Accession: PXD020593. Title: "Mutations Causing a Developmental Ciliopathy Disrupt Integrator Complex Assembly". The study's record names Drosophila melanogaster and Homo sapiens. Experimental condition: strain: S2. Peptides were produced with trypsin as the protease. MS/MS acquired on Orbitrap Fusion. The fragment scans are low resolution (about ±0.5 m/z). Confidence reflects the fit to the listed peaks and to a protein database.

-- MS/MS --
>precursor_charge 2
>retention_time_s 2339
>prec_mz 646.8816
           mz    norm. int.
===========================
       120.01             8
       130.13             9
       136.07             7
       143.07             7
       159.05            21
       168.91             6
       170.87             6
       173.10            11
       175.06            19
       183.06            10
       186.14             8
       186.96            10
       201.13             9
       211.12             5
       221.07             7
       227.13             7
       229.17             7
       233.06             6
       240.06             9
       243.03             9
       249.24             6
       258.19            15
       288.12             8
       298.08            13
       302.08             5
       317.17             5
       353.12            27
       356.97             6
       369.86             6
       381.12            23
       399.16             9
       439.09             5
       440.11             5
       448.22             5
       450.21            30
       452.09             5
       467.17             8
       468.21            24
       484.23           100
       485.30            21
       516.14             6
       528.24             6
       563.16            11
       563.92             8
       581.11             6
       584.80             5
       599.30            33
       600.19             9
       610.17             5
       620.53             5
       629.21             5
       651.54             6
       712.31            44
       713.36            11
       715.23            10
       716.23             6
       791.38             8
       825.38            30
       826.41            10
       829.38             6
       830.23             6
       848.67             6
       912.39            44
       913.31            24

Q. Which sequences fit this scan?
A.
#1 [Gln->pyro-Glu]-QVGLSLIDPVLR (0.99)

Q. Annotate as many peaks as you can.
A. {"y1": 175.06, "a2": 183.06, "b2": 211.12, "a3": 240.06, "y2": 288.12, "a4": 353.12, "b4": 381.12, "b5-H2O": 450.21, "y4-NH3": 467.17, "b5": 468.21, "y4": 484.23, "y4 M+1": 485.30, "b6-H2O": 563.16, "y5": 599.30, "y5 M+1": 600.19, "y6": 712.31, "y6 M+1": 713.36, "b8-H2O": 791.38, "y7": 825.38, "y7 M+1": 826.41, "y8": 912.39, "y8 M+1": 913.31}

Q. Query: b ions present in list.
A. b2, b4 and b5.

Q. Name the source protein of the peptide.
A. Moesin/ezrin/radixin homolog 1 (Cdep, A8JQT5, Drosophila melanogaster), residues 134 to 145.